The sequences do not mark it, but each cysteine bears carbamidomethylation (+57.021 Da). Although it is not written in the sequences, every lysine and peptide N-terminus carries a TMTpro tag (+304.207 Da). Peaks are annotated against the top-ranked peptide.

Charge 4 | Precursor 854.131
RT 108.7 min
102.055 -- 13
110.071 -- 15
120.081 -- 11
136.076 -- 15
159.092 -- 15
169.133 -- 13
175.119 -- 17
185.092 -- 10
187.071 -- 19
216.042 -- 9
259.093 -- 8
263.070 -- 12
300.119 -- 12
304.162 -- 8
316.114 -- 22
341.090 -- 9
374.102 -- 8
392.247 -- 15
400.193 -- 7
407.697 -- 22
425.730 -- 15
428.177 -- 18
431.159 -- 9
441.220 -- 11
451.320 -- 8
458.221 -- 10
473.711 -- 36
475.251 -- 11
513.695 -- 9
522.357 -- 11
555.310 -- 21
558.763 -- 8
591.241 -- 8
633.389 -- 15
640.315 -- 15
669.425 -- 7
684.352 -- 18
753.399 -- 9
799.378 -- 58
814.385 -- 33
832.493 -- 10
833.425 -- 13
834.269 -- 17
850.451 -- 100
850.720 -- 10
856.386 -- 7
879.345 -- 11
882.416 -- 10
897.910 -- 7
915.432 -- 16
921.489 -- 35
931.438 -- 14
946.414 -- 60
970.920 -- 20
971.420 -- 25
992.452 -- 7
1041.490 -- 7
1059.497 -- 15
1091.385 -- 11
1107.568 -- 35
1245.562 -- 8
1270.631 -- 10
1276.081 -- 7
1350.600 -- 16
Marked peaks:
- 175.119: y1 +R
- 304.162: y2 +E
- 441.220: y3 +H
- 640.315: y5 +AQ
- 753.399: y6 +L
- 850.451: y7 +P
- 425.730: y7^2+
- 921.489: y8 +A
- 1107.568: y9 +W
- 1350.600: y10 +Y[+79.9663]
- 970.920: y15^2+
- 392.247: b1 +S
- 555.310: b2 +Y
- 684.352: b3 +E
- 799.378: b4 +D
- 946.414: b5 +M[+15.9949]
- 1059.497: b6 +I
- 1245.562: b8 +GE
- 833.425: y7-NH3
- 882.416: b5-CH4SO
- 1041.490: b6-H2O
- 185.092: int PS
- 187.071: int GE
- 259.093: int EE
- 263.070: int DM[+15.9949]
- 300.119: int PSD
- 316.114: int GEE
- 428.177: int PSDQ
- 591.241: int PSDQY
- 834.269: int PSDQYY[+79.9663]
- 102.055: immonium E
- 110.071: immonium H
- 136.076: immonium Y
- 159.092: immonium W
- 216.042: immonium Y(ph)
- 971.420: y15^2+ iso1
Top candidate: SYEDM[+15.9949]IGEEVPSDQYY[+79.9663]WAPLAQHER (prob. 50%); SYEDM[+15.9949]IGEEVPSDQY[+79.9663]YWAPLAQHER (prob. 45%)
The fragments leave the site open.

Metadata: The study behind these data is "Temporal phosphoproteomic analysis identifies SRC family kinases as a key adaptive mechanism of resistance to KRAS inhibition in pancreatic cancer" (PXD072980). Sample: Homo sapiens. Experimental condition: material: pancreatic cancer cells. The enzyme used for digestion was trypsin. For these measurements the instrument was Orbitrap Exploris 480 and fragmentation was done by HCD.